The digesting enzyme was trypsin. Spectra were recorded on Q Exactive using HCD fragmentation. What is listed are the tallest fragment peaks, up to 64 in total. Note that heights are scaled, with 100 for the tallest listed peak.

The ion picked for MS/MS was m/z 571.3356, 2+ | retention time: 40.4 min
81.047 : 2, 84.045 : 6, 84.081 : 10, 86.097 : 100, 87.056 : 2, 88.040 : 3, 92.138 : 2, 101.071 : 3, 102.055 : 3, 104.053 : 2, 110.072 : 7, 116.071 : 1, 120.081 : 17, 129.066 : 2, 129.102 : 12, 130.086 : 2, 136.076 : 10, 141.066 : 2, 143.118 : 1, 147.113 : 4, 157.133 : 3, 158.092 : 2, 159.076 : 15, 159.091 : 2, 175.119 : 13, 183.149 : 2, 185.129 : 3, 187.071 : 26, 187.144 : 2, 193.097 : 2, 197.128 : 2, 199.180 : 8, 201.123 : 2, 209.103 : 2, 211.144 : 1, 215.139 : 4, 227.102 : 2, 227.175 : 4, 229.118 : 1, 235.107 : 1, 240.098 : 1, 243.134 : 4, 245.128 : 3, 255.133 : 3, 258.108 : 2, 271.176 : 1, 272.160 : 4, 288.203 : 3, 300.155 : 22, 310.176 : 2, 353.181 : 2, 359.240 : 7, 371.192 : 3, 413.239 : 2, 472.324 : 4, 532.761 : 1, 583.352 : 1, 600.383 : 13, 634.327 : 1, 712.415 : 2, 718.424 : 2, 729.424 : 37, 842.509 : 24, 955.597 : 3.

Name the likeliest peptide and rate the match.
DALIEQIAIR 99%

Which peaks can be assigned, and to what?
175.119 y1; 288.203 y2; 359.240 y3; 472.324 y4; 600.383 y5; 729.424 y6; 842.509 y7; 955.597 y8; 187.071 b2; 300.155 b3; 413.239 b4; 158.092 y1-NH3; 271.176 y2-NH3; 583.352 y5-NH3; 88.040 a1; 159.076 a2; 272.160 a3; 157.133 int(AL-CO); 185.129 int(AL); 199.180 int(LI-CO); 215.139 int(IE-CO); 227.175 int(LI); 240.098 int(EQ-H2O); 243.134 int(IE); 258.108 int(EQ); 353.181 int(IEQ-H2O); 371.192 int(IEQ); 84.045 imm E-H2O; 86.097 imm L/I; 101.071 imm Q; 102.055 imm E

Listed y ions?
y1, y2, y3, y4, y5, y6, y7 and y8.

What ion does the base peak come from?
The ion observed at m/z 86.097 is imm L/I. It represents the immonium ion of leucine or isoleucine.

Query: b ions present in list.
b2, b3 and b4.